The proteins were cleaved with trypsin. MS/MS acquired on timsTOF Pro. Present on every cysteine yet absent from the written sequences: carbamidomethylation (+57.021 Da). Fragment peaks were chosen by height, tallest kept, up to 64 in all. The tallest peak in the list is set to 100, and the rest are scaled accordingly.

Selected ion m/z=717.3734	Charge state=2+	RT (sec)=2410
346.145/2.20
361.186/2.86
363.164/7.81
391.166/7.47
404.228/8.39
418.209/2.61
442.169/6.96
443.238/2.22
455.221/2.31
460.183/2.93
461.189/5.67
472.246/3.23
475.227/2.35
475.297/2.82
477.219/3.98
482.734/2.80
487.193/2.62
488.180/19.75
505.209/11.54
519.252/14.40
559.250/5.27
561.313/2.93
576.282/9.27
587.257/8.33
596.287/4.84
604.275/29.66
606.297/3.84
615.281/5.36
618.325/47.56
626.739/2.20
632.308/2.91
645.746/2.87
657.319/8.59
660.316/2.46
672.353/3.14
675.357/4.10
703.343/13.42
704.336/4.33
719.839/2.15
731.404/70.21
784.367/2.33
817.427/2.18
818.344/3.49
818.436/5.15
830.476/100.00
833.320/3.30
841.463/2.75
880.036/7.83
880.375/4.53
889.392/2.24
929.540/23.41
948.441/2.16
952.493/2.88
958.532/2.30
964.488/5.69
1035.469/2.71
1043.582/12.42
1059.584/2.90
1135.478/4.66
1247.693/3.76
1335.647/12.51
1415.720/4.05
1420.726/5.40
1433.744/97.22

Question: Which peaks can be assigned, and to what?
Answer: y4+ = 404.228, y5+ +D = 519.252, y6+ +V = 618.325, y7+ +I = 731.404, y8+ +V = 830.476, y9+ +V = 929.540, y10+ +N = 1043.582, y12+ +GF = 1247.693, b4+ = 391.166, b5+ +N = 505.209, b6+ +V = 604.275, b7+ +V = 703.343, b5-H2O+ = 487.193, b5-NH3+ = 488.180, b6-NH3+ = 587.257, a6+ = 576.282, precursor+ = 1433.744, int FNV = 361.186, int GFNV = 418.209

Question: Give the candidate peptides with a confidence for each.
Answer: AN(+0.98)GFNVVIVDTAGR - secure, 98%

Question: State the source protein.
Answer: Signal recognition particle protein (ffh, A0A1M5KVF0), residues 180 to 193.

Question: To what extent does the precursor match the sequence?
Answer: Theoretical m/z = 717.3728, thus error = +0.8 ppm.

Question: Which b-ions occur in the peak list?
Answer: b4, b5, b6 and b7.